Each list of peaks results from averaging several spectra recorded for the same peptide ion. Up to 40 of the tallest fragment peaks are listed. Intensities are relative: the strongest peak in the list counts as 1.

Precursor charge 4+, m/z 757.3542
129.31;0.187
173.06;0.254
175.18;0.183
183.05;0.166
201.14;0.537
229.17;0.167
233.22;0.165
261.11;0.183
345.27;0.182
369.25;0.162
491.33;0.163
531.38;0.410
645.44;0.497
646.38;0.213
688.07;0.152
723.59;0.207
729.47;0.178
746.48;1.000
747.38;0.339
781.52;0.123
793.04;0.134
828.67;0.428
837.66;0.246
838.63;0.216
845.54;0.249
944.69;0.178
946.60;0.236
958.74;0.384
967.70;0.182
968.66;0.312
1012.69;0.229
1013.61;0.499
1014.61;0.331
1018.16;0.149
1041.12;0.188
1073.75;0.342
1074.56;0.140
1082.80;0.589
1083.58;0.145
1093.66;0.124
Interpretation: EVMEDGSELRFDHGAPYFTVTNGEVAR [highly likely, 90%]
Mods: none | Elemental formula: C131H196N36O45S | Matched intensity: 60% | Cleavages seen: 10 of 26
Fragment assignments:
* 175.18 = y1
* 201.14 = a2
* 229.17 = b2
* 345.27 = y3
* 531.38 = y5
* 645.44 = y6
* 646.38 = y6 isotope
* 729.47 = y7-NH3
* 746.48 = y7
* 747.38 = y7 isotope
* 793.04 = b14-H2O 2+
* 828.67 = b15-H2O 2+
* 837.66 = b15 2+
* 845.54 = y8
* 946.60 = y9
* 958.74 = b17-H2O 2+
* 967.70 = b17 2+
* 1041.12 = b18 2+
* 1082.80 = b19-H2O 2+
* 1093.66 = y10

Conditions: Sample from Zea mays. Fragmentation: HCD. Fragment tolerance: 0.5 m/z.